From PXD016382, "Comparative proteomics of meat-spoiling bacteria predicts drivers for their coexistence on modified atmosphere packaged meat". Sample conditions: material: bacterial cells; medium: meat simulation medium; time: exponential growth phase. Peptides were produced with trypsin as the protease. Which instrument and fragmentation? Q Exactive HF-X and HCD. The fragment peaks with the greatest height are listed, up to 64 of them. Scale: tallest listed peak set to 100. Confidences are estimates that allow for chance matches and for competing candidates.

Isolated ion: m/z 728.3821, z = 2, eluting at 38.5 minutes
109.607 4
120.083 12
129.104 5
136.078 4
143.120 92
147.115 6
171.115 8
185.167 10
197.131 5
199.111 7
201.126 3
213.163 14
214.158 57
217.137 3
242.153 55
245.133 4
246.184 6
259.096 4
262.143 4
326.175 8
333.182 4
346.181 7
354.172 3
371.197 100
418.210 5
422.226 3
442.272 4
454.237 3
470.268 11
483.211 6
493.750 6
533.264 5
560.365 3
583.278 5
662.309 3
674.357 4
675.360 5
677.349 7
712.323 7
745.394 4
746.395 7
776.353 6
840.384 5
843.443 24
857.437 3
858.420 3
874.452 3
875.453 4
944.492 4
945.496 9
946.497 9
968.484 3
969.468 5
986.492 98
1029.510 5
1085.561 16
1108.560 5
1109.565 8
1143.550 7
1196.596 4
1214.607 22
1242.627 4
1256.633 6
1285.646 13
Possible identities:
#1 (cam)-IAEVPLNEEEQK (fair)
Precursor neutral mass: 1454.750 Da
Labelled peaks: y1 +K (147.115), y4 +EEQ (533.264), y5 +E (662.309), y6 +N (776.353), y8 +PL (986.492), y8^2 (493.750), y9 +V (1085.561), y10 +E (1214.607), y11 +A (1285.646), b1 +(cam)-I (171.115), b2 +A (242.153), b3 +E (371.197), b4 +V (470.268), y1-H2O (129.104), y8-H2O (968.484), y8-NH3 (969.468), y10-H2O (1196.596), a1 (143.120), a2 (214.158), a4 (442.272), int. VP (197.131), int. EE (259.096), int. EVP (326.175), int. PLNE (454.237), int. PLNEE (583.278), int. PLNEEE (712.323)